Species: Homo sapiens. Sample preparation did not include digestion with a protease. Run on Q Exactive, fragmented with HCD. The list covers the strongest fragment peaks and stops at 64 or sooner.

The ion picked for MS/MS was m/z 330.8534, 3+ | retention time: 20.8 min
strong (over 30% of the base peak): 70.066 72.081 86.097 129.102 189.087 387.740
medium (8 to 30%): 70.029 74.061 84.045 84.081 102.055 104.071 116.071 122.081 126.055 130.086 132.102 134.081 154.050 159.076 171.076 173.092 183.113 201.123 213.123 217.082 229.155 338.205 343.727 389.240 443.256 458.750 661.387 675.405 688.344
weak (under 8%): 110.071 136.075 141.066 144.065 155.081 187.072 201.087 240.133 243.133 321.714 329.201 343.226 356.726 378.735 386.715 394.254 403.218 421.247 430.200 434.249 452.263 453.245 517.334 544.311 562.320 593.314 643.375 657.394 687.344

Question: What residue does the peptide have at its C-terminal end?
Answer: Leucine or isoleucine [L/I].

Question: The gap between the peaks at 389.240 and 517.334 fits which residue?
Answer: The interval measures 128.094 and matches lysine (K), residue mass 128.095.

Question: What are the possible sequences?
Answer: SEVGTKKEL [high, 99%]

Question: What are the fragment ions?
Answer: y1 132.102; y3 389.240; y4 517.334; y6 675.405; y6++ 338.205; y7++ 387.740; y8++ 452.263; b2 217.082; y2-H2O 243.133; y6-H2O 657.394; y6-H2O++ 329.201; y7-H2O++ 378.735; y8-H2O++ 443.256; a2 189.087; int(GT-H2O) 141.066; int(GT) 159.076; imm(V) 72.081; imm(T) 74.061; imm(E-H2O) 84.045; imm(K-NH3) 84.081; imm(L/I) 86.097; imm(E) 102.055

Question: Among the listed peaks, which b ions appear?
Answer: b2.

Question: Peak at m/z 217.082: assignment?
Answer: Peak at m/z 217.082, assigned b2: the first 2 residues (SE), charge 1+.

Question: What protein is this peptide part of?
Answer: Zinc finger protein 251 (ZNF251, Q9BRH9), residues 94 to 102.

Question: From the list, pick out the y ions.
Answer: y1, y3, y4, y6, y7 and y8.